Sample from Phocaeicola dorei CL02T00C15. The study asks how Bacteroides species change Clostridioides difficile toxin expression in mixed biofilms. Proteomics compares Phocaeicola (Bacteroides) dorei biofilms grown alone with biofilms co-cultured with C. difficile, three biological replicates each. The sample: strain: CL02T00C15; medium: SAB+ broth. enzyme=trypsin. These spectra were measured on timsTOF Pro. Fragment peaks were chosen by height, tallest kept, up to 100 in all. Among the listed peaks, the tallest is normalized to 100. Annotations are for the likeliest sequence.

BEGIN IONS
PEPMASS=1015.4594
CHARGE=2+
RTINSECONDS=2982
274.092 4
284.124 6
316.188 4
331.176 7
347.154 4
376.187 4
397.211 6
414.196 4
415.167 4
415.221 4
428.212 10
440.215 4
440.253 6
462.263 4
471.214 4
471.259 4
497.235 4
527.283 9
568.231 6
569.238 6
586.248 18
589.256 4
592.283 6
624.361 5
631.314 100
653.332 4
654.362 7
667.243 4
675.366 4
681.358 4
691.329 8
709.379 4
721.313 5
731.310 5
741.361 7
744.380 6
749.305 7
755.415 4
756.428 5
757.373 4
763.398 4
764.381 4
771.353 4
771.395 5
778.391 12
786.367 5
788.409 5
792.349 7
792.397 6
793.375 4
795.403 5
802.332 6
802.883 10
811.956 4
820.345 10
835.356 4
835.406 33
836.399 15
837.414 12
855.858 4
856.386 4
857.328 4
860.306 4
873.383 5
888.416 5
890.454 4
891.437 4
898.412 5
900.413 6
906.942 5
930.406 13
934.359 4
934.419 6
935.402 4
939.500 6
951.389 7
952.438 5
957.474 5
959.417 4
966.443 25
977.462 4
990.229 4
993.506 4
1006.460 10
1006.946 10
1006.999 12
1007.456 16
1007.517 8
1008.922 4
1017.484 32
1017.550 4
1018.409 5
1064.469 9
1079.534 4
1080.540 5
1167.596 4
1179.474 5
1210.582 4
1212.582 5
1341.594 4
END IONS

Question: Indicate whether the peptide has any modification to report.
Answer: Nope.

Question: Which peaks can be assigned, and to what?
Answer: 631.314 y6, 778.391 y7, 835.406 y8, 966.443 y9, 1079.534 y10, 1210.582 y11, 873.383 y16^2, 930.406 y17^2, 414.196 b4, 471.214 b5, 586.248 b6, 749.305 b7, 820.345 b8, 951.389 b9, 1064.469 b10, 771.353 y14-18^2, 568.231 b6-18, 731.310 b7-18, 802.332 b8-18, 934.359 b9-17, 721.313 a7, 792.349 a8, 1006.460 prec-18^2, 1006.946 prec-17^2, 1007.456 prec-17^2 13C, 1080.540 y10 13C

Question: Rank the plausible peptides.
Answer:
- GINEGDYAMIMGFPGSTNR (99%)

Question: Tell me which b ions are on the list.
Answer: b4, b5, b6, b7, b8, b9 and b10.

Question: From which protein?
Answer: Dipeptidyl-peptidase (GKD17_04620, A0A858XJG4), residues 264 to 282 (other genes whose proteins hold it: 5).

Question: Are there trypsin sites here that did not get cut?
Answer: Count: 0.

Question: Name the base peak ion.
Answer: What appears at m/z 631.314 is y6, namely the last 6 residues (PGSTNR), charge 1+.